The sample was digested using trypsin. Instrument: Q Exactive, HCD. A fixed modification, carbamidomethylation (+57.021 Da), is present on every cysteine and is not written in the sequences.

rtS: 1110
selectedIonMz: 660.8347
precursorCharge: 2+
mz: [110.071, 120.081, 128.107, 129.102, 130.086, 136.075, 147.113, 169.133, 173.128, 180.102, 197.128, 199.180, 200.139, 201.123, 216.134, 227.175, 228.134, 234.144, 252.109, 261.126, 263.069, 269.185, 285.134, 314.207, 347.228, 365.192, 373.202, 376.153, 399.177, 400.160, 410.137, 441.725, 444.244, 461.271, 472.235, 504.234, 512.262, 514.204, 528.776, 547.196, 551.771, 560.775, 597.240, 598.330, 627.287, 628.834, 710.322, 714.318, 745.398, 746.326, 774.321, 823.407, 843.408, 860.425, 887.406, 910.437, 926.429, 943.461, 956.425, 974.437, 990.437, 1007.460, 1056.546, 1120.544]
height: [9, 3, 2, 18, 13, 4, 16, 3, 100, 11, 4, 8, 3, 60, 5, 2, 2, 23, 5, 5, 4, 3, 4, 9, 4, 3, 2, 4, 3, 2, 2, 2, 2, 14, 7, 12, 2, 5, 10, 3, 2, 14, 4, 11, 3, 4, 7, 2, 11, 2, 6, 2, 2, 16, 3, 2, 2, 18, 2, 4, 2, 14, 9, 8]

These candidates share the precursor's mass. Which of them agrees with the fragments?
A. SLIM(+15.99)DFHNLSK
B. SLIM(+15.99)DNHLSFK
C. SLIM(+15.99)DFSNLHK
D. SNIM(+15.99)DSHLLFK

A
In terms of matched b and y ions, the counts are 15 for A, 10 for B, 11 for C and 1 for D.

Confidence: 99%
Identified fragments: [(110.07, "imm(H)"), (120.08, "imm(F)"), (129.10, "y1-H2O"), (130.09, "y1-NH3"), (147.11, "y1"), (173.13, "a2"), (199.18, "internal LI-CO"), (200.14, "internal NL-CO"), (201.12, "b2"), (216.13, "y2-H2O"), (227.18, "internal LI"), (228.13, "internal NL"), (234.14, "y2"), (252.11, "internal HN"), (261.13, "internal IM(+15.99)"), (263.07, "internal M(+15.99)D"), (285.13, "internal FH"), (314.21, "b3"), (347.23, "y3"), (365.19, "internal HNL"), (373.20, "y6(2+)"), (376.15, "internal IM(+15.99)D"), (399.18, "internal FHN"), (400.16, "internal DFH"), (410.14, "internal M(+15.99)DF"), (444.24, "y4-NH3"), (461.27, "y4"), (472.24, "y8-CH4SO(2+)"), (504.23, "y8(2+)"), (512.26, "internal FHNL"), (514.20, "internal DFHN"), (528.78, "y9-CH4SO(2+)"), (547.20, "internal M(+15.99)DFH"), (551.77, "y9-H2O(2+)"), (560.78, "y9(2+)"), (598.33, "y5"), (628.83, "precursor-CH4SO(2+)"), (745.40, "y6"), (860.43, "y7"), (910.44, "b8-CH4SO"), (943.46, "y8-CH4SO"), (956.43, "b8-H2O"), (974.44, "b8"), (990.44, "y8-NH3"), (1007.46, "y8"), (1056.55, "y9-CH4SO"), (1120.54, "y9")]